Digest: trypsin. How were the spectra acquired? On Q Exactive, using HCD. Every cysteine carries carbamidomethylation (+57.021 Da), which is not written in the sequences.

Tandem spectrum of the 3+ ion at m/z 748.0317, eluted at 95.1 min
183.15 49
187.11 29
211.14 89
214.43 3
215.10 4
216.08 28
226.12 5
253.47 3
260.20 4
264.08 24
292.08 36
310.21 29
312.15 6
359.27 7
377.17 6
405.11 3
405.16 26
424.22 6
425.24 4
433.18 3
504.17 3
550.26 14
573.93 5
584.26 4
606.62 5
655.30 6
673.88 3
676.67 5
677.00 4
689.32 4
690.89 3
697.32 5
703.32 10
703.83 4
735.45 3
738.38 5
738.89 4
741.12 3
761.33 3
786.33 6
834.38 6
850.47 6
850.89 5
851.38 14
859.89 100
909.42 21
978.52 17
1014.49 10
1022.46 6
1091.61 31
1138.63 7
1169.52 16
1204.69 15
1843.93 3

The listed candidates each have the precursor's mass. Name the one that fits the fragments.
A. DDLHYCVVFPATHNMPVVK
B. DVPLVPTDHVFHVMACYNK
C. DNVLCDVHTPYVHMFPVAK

B
Count of matched b and y ions: 0 for A, 13 for B and 0 for C.

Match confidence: very high, 99%
Explained peaks:
mz,ion
187.11,a2+
215.10,b2+
310.21,int(VPL)
312.15,b3+
424.22,y3+
425.24,b4+
550.26,int(PTDHV)
584.26,y4+
655.30,y5+
703.32,y11++
786.33,y6+
850.89,y14-H2O++
851.38,y14-NH3++
859.89,y14++
909.42,y15++
1014.49,y17++
1022.46,y8+
1169.52,y9+